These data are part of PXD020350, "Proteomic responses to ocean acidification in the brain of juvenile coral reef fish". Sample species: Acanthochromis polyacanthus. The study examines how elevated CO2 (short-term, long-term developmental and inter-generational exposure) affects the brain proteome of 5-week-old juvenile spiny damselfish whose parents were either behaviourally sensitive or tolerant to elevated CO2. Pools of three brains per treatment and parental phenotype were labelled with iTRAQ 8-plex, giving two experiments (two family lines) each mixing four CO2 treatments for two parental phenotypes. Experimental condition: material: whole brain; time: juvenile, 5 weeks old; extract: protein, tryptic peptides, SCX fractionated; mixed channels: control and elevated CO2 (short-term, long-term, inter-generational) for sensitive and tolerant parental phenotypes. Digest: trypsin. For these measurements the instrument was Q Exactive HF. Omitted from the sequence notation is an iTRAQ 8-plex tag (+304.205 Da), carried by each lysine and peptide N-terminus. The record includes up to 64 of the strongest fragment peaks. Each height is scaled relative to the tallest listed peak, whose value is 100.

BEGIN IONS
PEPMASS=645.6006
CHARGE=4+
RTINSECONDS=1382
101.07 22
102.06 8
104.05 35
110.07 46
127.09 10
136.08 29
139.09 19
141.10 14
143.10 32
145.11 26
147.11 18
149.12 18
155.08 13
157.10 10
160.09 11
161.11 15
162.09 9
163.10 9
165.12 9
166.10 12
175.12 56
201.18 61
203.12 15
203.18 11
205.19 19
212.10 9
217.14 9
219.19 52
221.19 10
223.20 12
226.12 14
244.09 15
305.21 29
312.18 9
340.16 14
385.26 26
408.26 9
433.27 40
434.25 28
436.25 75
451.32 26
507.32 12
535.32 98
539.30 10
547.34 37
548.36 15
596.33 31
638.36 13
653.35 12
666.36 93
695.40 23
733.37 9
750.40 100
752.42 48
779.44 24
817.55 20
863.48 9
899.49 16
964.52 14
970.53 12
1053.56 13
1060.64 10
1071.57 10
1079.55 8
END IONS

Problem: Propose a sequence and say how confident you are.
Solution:
- MVMIQDGPQNTGADKPLR [0.99]

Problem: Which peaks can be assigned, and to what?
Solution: 101.07 = Imm-Q | 104.05 = Imm-M | 175.12 = y1 | 244.09 = GAD internal | 305.21 = cleaved tag | 340.16 = PQN internal | 385.26 = y3 | 408.26 = a1 | 436.25 = b1 | 507.32 = a2 | 535.32 = b2 | 638.36 = y9^2+ | 666.36 = b3 | 779.44 = b4 | 817.55 = y4 | 1060.64 = y7 | 1079.55 = b7
Looks chimeric with: QYVGFATLPNQVHR, 3+, precursor 645.35. Ions: 312.18 = y2 | 539.30 = y4 | 596.33 = b2 | 653.35 = y5 | 695.40 = b3 | 750.40 = y6 | 752.42 = b4 | 863.48 = y7 | 899.49 = b5 | 964.52 = y8 | 970.53 = b6 | 1071.57 = b7